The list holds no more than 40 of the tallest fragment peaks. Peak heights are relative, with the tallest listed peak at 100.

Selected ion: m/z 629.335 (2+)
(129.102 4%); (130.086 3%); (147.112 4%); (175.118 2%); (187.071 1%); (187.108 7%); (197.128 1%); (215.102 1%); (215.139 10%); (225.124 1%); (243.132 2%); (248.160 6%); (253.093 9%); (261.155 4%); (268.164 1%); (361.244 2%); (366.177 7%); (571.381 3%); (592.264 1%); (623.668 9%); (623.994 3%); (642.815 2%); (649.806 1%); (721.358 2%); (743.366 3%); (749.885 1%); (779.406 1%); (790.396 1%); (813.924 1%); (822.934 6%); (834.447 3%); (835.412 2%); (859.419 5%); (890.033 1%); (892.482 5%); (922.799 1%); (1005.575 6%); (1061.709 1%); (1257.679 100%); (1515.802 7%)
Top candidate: DHLIQNLYNK
Probability correct: 0.99
Order taken from the database: D1-H2, Q5-N6
Marked peaks:
129.102 → y1-18
130.086 → y1-17
147.112 → y1
253.093 → b2
261.155 → y2
366.177 → b3
721.358 → b6
779.406 → y6
834.447 → b7
892.482 → y7
1005.575 → y8

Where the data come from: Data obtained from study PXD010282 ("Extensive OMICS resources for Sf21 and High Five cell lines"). Species in the dataset: Spodoptera frugiperda and Trichoplusia ni. Conditions of this sample: strain: High Five; material: cells; extract: tryptic peptides, high pH reversed-phase prefractionated; method: MaxQuant Andromeda peak list, HCD FTMS. The proteins were cleaved with trypsin. These are deconvoluted peaks, so an ion of higher charge, the precursor included, can appear at its 1+ m/z.